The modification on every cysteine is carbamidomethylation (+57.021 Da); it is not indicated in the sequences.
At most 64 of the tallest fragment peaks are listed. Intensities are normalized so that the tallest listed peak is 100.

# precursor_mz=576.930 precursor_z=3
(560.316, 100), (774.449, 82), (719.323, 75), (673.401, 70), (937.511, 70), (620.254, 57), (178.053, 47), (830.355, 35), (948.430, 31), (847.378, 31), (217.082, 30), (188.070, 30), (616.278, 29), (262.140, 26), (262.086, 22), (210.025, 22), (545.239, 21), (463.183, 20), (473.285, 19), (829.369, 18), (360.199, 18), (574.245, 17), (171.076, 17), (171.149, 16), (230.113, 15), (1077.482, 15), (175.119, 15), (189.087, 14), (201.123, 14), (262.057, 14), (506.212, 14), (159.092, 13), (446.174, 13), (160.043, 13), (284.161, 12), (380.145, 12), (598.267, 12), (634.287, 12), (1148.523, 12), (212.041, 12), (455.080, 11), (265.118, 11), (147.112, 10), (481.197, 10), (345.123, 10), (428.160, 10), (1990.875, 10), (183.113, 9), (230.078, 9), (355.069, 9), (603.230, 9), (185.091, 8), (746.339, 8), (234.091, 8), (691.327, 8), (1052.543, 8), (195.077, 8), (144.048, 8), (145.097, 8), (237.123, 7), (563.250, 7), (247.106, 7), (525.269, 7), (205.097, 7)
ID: TCTTVAFTQVNS(fo)EDK
Probability: 90%
Other possibilities: none
Modifications: formylation on S12 | Elemental formula: C71H113N19O29S | Matched intensity: 34% | Source protein: Large ribosomal subunit protein eL8 (Rpl7a, P12970) | Taxon: Mus musculus | Observed mass: 1727.768 Da | Order not fixed by the main ion series: T1-C2, T3-V5, S12-E13
Ions assigned: y1 at 147.112, a2 at 234.091, b2 at 262.086, y2 at 262.140, b3-18 at 345.123, b4-18 at 446.174, y4 at 506.212, b5-18 at 545.239, b5 at 563.250, y5-17 at 603.230, b6-18 at 616.278, y5 at 620.254, b6 at 634.287, y6 at 719.323, y7-18 at 829.369, y7-17 at 830.355, y7 at 847.378, y8 at 948.430, y9-18 at 1077.482, y10-18 at 1148.523

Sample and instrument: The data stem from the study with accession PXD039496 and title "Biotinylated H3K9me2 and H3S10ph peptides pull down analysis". The biological source of the sample is Mus musculus. Sample conditions: strain: EGFP-SSC cell line; material: spermatogonial stem cell lysate; treatment: H3K9me2 peptide bait; time: 48 h differentiation co-culture; extract: biotin-streptavidin peptide pull-down, on-bead digest. The proteins underwent trypsin digestion. Which instrument? Orbitrap Fusion Lumos. Fragment m/z values are singly charged equivalents where a charge could be assigned, and as recorded otherwise.